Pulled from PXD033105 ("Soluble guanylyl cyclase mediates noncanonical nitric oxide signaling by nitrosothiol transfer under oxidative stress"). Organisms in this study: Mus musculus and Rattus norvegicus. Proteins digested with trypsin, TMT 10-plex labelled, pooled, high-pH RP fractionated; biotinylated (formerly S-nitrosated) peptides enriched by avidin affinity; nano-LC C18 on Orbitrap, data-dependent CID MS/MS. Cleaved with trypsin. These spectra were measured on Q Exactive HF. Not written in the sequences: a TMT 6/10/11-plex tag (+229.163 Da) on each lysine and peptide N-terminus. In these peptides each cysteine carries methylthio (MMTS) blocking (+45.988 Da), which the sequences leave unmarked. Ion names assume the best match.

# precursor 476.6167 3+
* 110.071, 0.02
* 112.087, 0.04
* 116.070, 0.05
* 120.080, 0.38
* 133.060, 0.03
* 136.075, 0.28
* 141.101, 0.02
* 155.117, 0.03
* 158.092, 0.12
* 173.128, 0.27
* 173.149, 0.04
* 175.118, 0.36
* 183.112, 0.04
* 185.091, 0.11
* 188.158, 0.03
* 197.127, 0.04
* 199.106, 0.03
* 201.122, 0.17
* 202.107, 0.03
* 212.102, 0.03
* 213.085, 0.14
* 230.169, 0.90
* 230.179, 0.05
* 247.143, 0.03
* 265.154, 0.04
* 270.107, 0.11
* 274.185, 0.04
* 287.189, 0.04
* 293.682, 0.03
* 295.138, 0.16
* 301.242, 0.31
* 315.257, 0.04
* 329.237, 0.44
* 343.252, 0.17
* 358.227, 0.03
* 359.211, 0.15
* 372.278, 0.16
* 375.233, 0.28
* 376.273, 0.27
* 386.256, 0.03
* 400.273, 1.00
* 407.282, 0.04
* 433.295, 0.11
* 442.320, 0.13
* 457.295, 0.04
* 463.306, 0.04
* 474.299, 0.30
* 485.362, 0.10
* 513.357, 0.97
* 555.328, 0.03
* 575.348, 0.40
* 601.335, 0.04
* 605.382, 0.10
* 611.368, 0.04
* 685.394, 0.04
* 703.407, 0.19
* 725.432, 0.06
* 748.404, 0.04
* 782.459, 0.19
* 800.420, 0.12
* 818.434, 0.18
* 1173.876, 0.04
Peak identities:
400.273,b2
513.357,b3
230.169,whole tag
329.237,b1
575.348,y5
175.118,y1
301.242,a1
474.299,y4
375.233,y3
173.128,int. TV-28
782.459,b6
703.407,y7
818.434,y8
201.122,int. TV
372.278,a2
213.085,int. PD
158.092,y1-17
800.420,y8-18
270.107,int. PDG
185.091,int. PD-28
485.362,a3
725.432,b5
274.185,y2
183.112,int. TV-18
685.394,y7-18
112.087,imm. R-17
Peptide: VALPDGATVTVR (firm)
Calculated monoisotopic mass: 1426.8347 Da; Mass error: -4.5 ppm; Explained intensity: 72%; Source protein: Sorting nexin-27 (Snx27, Q8K4V4); Protein positions: 277-288; Residues whose order the peaks leave open: none